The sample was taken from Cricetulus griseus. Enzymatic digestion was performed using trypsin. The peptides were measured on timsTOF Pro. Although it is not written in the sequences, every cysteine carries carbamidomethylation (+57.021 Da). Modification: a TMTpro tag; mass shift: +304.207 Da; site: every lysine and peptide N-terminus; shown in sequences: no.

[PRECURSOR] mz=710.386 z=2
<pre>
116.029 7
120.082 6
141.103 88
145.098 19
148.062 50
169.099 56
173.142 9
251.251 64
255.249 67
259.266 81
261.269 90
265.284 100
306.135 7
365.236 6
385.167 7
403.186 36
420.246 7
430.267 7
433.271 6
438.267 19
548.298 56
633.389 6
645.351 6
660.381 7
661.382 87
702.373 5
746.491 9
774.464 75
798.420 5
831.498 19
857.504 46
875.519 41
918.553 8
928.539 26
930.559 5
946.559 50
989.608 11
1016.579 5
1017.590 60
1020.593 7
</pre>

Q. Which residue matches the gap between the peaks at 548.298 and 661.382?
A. Gap: 113.084 | Match: leucine or isoleucine (L/I) | Residue mass: 113.084

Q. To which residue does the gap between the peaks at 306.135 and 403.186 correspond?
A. The interval measures 97.051 and matches proline (P), residue mass 97.053.

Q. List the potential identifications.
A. QDLLTAAPASE
Confidence: near certain, 99%

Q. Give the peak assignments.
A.
  148.062 y1
  306.135 y3
  403.186 y4
  433.271 b1
  548.298 b2
  661.382 b3
  774.464 b4
  875.519 b5
  946.559 b6
  1017.590 b7
  385.167 y4-H2O
  857.504 b5-H2O
  928.539 b6-H2O
  633.389 a3
  141.103 int. AP-CO
  169.099 int. AP